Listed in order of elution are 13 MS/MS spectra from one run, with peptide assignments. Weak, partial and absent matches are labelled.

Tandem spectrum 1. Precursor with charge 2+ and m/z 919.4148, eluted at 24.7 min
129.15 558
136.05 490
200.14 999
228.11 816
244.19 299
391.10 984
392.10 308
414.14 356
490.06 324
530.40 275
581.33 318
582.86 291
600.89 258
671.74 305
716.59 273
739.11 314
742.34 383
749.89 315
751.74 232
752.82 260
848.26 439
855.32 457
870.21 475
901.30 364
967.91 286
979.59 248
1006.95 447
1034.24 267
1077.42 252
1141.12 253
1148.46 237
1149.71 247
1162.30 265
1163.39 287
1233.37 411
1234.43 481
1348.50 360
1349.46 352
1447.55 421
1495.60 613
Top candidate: NLYVAEYHSESGEDKP
Chance of being right: 0.90
Peak assignments: 200.14: a2+, 391.10: b3+, 228.11: b2+, 136.05: imm(Y), 848.26: y8+, 1447.55: y13+, 1348.50: y12+, 1349.46: y12+ isotope, 490.06: b4+, 392.10: b3+ isotope, 244.19: y2+, 530.40: b9-H2O++, 1077.42: b9+, 1148.46: y10+

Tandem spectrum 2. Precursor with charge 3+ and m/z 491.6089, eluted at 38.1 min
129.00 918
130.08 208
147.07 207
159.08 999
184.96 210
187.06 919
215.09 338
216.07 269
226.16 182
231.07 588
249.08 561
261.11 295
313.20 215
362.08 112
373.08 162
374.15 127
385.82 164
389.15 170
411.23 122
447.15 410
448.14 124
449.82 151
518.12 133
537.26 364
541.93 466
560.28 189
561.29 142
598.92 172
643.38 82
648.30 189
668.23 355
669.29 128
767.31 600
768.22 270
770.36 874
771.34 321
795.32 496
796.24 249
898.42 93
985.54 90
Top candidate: EFNPSKPLLSVNK
Chance of being right: 0.99
Peak assignments: 129.00: y1-H2O+, 770.36: y7+, 249.08: a2+, 541.93: y10++, 447.15: y4+, 771.34: y7+ isotope, 261.11: y2+, 147.07: y1+, 560.28: y5+, 598.92: y11++, 385.82: y7++, 373.08: b3-H2O+, 449.82: y8++, 448.14: y4+ isotope, 898.42: y8+, 985.54: y9+

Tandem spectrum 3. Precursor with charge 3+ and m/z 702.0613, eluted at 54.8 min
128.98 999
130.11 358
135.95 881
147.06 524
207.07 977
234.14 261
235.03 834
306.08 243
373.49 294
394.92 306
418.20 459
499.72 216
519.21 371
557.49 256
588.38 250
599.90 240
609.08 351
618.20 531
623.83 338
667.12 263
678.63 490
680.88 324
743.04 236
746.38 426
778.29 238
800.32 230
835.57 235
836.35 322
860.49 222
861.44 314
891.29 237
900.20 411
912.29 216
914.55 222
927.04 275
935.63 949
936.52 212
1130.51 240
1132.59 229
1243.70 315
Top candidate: AYAEANKILGDVIKVTPSSK
Chance of being right: 0.99
Peak assignments: 128.98: y1-H2O+, 207.07: a2+, 935.63: y18++, 135.95: imm(Y), 235.03: b2+, 618.20: y6+, 147.06: y1+, 678.63: y19+++ or y13++, 418.20: y4+, 746.38: y7+, 900.20: y17++, 519.21: y5+, 1243.70: y12+, 861.44: b8+, 234.14: y2+, 306.08: b3+, 1130.51: y11+, 743.04: y14++, 835.57: y16++, 800.32: y15++

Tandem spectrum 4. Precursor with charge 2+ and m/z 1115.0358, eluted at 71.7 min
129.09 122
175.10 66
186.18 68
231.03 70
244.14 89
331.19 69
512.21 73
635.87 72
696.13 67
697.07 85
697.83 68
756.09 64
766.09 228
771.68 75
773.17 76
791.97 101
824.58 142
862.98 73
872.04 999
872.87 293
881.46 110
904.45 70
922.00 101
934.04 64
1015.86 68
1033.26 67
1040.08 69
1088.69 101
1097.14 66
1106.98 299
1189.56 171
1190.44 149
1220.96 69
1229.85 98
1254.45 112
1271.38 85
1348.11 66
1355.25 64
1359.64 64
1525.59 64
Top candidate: NAVSDPDILDGLDLSEDERR
Chance of being right: 0.90
Peak assignments: 872.04: y15++, 1106.98: precursor-NH3++, 766.09: y13++, 1189.56: y10+, 1190.44: y10+ isotope, 862.98: y15-H2O++, 904.45: y7+, 331.19: y2+, 186.18: b2+, 175.10: y1+, 1525.59: b15+

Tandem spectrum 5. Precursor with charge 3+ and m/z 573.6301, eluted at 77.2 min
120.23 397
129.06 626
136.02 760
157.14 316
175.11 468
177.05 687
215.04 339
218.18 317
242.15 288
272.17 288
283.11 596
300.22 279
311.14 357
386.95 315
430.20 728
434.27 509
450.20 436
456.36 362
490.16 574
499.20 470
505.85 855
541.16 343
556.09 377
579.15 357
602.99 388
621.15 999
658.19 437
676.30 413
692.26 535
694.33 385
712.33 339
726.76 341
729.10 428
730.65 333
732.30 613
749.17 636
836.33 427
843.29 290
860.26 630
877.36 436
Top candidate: TSQLLDALQQMSANAK
Chance of being right: 0.99
Peak assignments: 621.15: y6+, 430.20: b4+, 749.17: y7+, 490.16: y5+, 658.19: b6+, 877.36: y8+, 729.10: b7+, 694.33: b13++, 218.18: y2+, 272.17: b5++, 300.22: b3-NH3+

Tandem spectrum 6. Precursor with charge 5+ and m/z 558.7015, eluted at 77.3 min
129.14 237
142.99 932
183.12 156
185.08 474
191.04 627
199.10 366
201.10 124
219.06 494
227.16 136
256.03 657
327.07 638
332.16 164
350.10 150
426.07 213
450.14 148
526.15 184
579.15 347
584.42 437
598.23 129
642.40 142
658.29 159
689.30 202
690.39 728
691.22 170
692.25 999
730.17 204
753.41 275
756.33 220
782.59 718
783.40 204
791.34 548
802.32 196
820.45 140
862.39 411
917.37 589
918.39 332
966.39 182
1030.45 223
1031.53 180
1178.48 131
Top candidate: SMLLSAVGGREVPIPDHIDIYHLTR
Chance of being right: 0.99
Peak assignments: 690.39: y11++, 782.59: y21+++, 191.04: a2+, 917.37: y7+, 219.06: b2+, 584.42: y9++, 918.39: y7+ isotope, 753.41: y20+++, 1030.45: y8+, 689.30: y5+, 802.32: y6+, 526.15: y4+, 1031.53: y8+ isotope, 332.16: b3+

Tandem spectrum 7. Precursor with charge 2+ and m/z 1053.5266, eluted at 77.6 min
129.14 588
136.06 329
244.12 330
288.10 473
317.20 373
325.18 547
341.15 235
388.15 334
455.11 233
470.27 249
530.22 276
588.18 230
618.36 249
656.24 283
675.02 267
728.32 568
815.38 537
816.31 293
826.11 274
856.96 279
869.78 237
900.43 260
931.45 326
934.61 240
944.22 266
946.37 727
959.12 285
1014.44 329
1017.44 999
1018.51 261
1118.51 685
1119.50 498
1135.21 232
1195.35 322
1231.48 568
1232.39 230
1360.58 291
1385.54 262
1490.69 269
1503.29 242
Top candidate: GVMLSEEELTAMSPTAAAVAK
Chance of being right: 0.99
Peak assignments: 1017.44: y11+, 946.37: y10+, 1118.51: y12+, 129.14: a2+ or y1-H2O+, 728.32: y8+, 1231.48: y13+, 815.38: y9+, 1119.50: y12+ isotope, 288.10: b3+, 317.20: y3+, 388.15: y4+, 816.31: y9+ isotope, 1360.58: y14+, 530.22: y6+, 1018.51: y11+ isotope, 470.27: b5-H2O+, 1232.39: y13+ isotope

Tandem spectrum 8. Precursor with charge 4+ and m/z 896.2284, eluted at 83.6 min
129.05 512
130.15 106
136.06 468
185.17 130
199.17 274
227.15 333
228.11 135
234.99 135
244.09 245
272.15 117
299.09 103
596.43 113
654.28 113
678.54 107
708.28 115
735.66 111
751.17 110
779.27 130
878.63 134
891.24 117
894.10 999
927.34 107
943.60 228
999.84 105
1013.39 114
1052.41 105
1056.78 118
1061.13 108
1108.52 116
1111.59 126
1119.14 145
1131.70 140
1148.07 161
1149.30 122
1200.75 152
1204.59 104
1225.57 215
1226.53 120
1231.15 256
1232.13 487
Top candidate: EVSTQIRLPPGEYIIVPSTFEPHKEADFIIR
Chance of being right: 0.90
Peak assignments: 894.10: y15++, 136.06: imm(Y), 1231.15: y21++, 943.60: y16++, 1225.57: y10+, 1111.59: y9-NH3+, 1226.53: y10+ isotope, 1056.78: y18++, 1013.39: y26+++, 654.28: b12++, 596.43: y15+++, 927.34: b8+, 999.84: y17++

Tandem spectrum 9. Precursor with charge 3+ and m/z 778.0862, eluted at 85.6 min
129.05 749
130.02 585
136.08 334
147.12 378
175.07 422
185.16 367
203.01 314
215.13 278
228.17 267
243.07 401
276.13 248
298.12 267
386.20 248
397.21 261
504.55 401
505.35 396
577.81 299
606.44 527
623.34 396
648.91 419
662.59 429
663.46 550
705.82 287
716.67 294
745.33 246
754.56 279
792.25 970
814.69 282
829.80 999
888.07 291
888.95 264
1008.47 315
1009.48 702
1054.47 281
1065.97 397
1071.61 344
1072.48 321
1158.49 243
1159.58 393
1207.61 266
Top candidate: TTIELFKFEEEENVLLHLK
Chance of being right: 0.90
Peak assignments: 129.05: y1-H2O+, 1009.48: y16++, 175.07: a2+, 1065.97: y17++, 623.34: y5+, 147.12: y1+, 203.01: b2+, 888.07: y14++, 814.69: y13++, 298.12: b3-H2O+, 397.21: y3+

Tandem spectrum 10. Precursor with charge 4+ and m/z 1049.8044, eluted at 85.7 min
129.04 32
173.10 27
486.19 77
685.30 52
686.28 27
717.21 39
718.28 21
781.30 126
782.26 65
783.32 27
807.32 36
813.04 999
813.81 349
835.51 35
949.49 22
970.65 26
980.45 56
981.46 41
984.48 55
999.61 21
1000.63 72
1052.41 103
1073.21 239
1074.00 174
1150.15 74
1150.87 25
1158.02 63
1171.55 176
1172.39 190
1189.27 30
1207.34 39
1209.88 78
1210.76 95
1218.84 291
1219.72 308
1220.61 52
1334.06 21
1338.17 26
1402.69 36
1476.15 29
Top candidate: AKPSSVDPVVPPIPM[+15.9949]NDPPPGFRDILLREGPEGFAQAIR
Chance of being right: 0.60
Peak assignments: 813.04: y22+++, 1218.84: y22++, 1073.21: y19++, 1171.55: y32+++, 980.45: b10+, 685.30: b7+, 981.46: b10+ isotope, 835.51: y15++, 686.28: b7+ isotope

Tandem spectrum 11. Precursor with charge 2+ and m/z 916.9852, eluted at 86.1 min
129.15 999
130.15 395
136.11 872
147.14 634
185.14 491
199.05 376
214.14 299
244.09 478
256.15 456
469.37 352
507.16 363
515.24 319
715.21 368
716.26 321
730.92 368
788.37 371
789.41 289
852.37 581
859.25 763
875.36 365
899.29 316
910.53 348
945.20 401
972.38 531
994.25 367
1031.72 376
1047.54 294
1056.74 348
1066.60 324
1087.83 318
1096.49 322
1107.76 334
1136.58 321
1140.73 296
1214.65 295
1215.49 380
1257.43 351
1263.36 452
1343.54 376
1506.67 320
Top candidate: IAAAYEEILAADNLDIK
Chance of being right: 0.99
Peak assignments: 129.15: y1-H2O+, 136.11: imm(Y), 859.25: y8+, 147.14: y1+, 972.38: y9+, 185.14: b2+, 256.15: b3+, 1343.54: y12+, 788.37: y7+, 1506.67: y13+, 1214.65: y11+

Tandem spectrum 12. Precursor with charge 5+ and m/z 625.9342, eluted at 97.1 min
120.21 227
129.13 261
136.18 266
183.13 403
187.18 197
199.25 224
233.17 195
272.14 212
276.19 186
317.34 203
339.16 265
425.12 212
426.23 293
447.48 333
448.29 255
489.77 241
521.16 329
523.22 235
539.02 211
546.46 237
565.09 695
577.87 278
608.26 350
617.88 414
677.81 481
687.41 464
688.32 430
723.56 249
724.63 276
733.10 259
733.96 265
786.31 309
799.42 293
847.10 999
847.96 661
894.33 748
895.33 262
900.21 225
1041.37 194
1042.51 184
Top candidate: LPTVYLVDSGGAFLPLQAELFPDKQHGGR
Chance of being right: 0.90
Peak assignments: 847.10: y15++, 894.33: y8+, 565.09: y15+++, 677.81: y12++, 687.41: b6+, 183.13: a2+, 521.16: y9++, 786.31: b7+, 426.23: y4+, 577.87: y10++, 136.18: imm(Y), 895.33: y8+ isotope, 120.21: imm(F), 272.14: y3-NH3+, 1041.37: y9+ or y19++

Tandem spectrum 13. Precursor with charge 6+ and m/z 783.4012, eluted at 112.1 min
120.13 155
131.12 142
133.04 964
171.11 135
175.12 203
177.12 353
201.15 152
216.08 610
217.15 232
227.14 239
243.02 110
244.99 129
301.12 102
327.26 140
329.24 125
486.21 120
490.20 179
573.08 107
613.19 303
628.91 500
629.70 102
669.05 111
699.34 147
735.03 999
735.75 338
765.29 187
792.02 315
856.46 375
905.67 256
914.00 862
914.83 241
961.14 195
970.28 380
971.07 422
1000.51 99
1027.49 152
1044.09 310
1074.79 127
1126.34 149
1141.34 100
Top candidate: TNIPFLQNVLNNNQFLHGTVDTQFIDENPDLFNLRPVQNR
Chance of being right: 0.90
Peak assignments: 735.03: y12++, 914.00: y15++, 216.08: b2+, 628.91: y10++, 856.46: y14++, 792.02: y13++, 1044.09: y17++, 613.19: y5+, 175.12: y1+, 120.13: imm(F), 1027.49: b9+, 329.24: b3+, 573.08: b5+, 301.12: a3+

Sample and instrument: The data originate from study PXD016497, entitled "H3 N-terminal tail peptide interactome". Sample species: Xenopus laevis. Recorded for this sample: material: egg extract; extract: biotinylated H3.3 N-terminal tail peptide pull-down, streptavidin beads. The enzyme used for digestion was trypsin. Acquisition details: instrument Orbitrap Fusion, fragmentation HCD. The fragment scans are low resolution (about ±0.5 m/z).